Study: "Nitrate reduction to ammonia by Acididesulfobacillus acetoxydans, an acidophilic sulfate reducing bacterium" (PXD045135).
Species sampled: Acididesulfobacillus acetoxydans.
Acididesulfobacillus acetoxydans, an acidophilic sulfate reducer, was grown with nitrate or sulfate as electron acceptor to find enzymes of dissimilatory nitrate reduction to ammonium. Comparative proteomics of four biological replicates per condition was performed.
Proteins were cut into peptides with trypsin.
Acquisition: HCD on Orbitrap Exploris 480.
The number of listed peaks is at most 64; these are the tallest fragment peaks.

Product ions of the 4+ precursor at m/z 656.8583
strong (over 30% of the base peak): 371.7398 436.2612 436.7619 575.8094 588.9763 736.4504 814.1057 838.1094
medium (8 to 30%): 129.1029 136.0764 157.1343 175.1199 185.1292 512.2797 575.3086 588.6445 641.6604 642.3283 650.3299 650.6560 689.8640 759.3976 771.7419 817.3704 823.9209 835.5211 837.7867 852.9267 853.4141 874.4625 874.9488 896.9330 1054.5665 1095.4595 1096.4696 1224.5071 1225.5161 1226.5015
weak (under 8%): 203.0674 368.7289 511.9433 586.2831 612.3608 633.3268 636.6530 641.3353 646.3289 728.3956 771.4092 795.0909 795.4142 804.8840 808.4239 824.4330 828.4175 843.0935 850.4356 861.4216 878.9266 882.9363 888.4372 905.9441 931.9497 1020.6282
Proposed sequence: LAGAEIARTEWYNEGKVPLHTLR (fairly high)
Mods: none; Chemical formula: C118H186N34O34; Monoisotopic mass: 2623.3871 Da; Bond coverage: 9 of 22; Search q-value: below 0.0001
Fragment annotation:
136.0764: imm Y
157.1343: a2
175.1199: y1
185.1292: b2
368.7289: y6(2+)
728.3956: y18(3+)
736.4504: y6
771.4092: y19(3+)
771.7419: y19(3+) isotope
795.0909: y20(3+)
814.1057: y21(3+)
835.5211: y7
837.7867: y22(3+)
1020.6282: y9